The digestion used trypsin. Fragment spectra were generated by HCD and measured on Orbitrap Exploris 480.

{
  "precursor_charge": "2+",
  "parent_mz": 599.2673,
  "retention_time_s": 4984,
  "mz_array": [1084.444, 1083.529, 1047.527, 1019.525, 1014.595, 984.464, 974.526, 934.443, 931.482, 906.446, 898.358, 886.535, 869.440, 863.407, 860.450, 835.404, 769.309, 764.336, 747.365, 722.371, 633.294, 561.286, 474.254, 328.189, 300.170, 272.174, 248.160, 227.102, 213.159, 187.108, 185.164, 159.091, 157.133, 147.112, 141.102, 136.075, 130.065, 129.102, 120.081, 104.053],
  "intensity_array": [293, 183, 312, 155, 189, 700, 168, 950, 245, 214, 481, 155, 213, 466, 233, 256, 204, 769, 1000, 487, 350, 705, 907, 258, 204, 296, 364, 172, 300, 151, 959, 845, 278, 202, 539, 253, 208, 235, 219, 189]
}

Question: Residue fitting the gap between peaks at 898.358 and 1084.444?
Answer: The observed gap, 186.086, agrees with the residue mass of tryptophan (W), 186.079.

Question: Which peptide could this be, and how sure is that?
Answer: IWENMDDFK 99%

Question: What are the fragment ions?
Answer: 104.053 is imm M; 120.081 is imm F; 129.102 is y1-H2O; 147.112 is y1; 159.091 is imm W; 272.174 is a2; 300.170 is b2; 769.309 is y6; 898.358 is y7; 1084.444 is y8
Further peaks fit a co-eluting peptide: YSRPEMVAIWSPETK, 3+, precursor 598.63. Ions: 248.160 is y2; 474.254 is y4; 561.286 is y5; 633.294 is b5; 747.365 is y6; 764.336 is b6; 860.450 is y7; 863.407 is b7; 931.482 is y8; 934.443 is b8; 1047.527 is b9